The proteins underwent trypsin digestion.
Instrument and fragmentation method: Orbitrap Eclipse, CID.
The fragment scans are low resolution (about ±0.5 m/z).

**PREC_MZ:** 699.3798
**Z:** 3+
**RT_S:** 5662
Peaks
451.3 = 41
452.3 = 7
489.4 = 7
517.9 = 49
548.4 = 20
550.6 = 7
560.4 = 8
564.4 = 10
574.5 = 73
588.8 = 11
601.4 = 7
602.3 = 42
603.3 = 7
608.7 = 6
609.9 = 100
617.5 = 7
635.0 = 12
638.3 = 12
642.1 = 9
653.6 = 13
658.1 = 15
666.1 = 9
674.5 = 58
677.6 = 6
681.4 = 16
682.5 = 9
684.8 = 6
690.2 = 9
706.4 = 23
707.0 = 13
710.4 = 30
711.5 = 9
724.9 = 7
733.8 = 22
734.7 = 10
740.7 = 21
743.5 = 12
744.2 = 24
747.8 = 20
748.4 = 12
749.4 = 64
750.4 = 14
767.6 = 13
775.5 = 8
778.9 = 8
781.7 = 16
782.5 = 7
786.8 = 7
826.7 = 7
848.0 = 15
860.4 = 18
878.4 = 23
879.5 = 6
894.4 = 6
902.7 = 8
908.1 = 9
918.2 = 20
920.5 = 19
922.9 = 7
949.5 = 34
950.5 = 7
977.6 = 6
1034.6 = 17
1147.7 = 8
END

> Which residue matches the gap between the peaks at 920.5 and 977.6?
The distance between the peaks is 57.1, which fits the residue mass of glycine (G), 57.0.

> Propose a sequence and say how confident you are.
[+304.2071]-EYLPIGGLAEFC[+47.9847]K[+304.2071] (fairly confident)

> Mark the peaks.
451.3 is y1 +K[+304.2071], 602.3 is y2 +C[+47.9847], 749.4 is y3 +F, 878.4 is y4 +E, 949.5 is y5 +A, 560.4 is y7²⁺ +GL, 588.8 is y8²⁺ +G, 710.4 is b3 +[+304.2071]-EYL, 920.5 is b5 +PI, 977.6 is b6 +G, 489.4 is b6²⁺, 1034.6 is b7 +G, 517.9 is b7²⁺, 1147.7 is b8 +L, 574.5 is b8²⁺, 609.9 is b9²⁺ +A, 674.5 is b10²⁺ +E, 748.4 is b11²⁺ +F, 860.4 is y4-H2O, 452.3 is y1 isotope, 603.3 is y2 isotope, 711.5 is b3 isotope, 879.5 is y4 isotope, 950.5 is y5 isotope

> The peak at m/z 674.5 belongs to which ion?
m/z 674.5 is assigned as b10²⁺, that is, the first 10 residues (EYLPIGGLAE), charge 2+.

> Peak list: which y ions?
y1, y2, y3, y4, y5, y7 and y8.

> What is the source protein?
Aspartate aminotransferase, mitochondrial (GOT2, P00505), residues 95 to 107.

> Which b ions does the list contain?
b3, b5, b6, b7, b8, b9, b10 and b11.